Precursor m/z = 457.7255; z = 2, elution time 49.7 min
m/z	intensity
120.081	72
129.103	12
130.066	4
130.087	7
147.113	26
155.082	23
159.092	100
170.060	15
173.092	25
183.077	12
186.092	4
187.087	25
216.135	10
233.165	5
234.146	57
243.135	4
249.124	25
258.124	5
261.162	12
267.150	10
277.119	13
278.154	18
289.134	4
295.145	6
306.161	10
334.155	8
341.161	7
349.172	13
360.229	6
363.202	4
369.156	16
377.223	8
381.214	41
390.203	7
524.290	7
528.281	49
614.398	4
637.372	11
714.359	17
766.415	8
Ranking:
1. EAWFFSK 99%
Mods: none; Calculated mass: 913.4334 Da; Explained intensity: 71%; Bonds covered: 5 of 6; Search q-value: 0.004; Measured neutral mass: 913.436 Da; Peptide ends: one end was not made by the enzyme
Fragment ions: 147.113 y1; 234.146 y2; 381.214 y3; 528.281 y4; 714.359 y5; 129.103 y1-H2O; 130.087 y1-NH3; 216.135 y2-H2O; 363.202 y3-H2O; 349.172 y5-NH3++; 183.077 b2-H2O; 369.156 b3-H2O; 173.092 a2; 258.124 int(AW); 267.150 int(FF-CO); 295.145 int(FF); 306.161 int(WF-CO); 334.155 int(WF); 120.081 immonium F; 159.092 immonium W

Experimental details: The sample originates from Bos taurus. Recorded for this sample: strain: Holstein; material: rumen epithelium. The enzyme used for digestion was trypsin. The instrument was Q Exactive HF, and the fragmentation method was HCD.